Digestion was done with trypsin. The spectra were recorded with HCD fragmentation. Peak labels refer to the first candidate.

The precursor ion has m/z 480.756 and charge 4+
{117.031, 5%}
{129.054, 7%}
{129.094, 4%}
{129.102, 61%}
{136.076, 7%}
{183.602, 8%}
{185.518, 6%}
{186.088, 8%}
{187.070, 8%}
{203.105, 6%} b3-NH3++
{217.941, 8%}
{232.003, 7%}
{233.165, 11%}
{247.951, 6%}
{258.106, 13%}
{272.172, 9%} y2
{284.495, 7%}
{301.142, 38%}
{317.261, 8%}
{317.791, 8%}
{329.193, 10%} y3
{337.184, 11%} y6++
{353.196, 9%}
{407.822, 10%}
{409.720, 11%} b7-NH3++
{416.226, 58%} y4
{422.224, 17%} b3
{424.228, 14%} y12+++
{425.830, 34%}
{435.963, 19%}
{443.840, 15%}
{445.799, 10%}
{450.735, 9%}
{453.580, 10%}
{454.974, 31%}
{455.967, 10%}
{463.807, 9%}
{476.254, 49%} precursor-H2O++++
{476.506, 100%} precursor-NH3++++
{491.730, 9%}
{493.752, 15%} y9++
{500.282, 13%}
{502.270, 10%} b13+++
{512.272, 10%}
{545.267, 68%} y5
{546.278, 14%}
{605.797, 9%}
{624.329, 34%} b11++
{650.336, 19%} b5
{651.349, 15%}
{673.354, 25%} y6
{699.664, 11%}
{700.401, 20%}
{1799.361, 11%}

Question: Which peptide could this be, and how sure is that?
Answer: {"QRHLN[Deamidated]GKVSPEKESGPR": 0.99}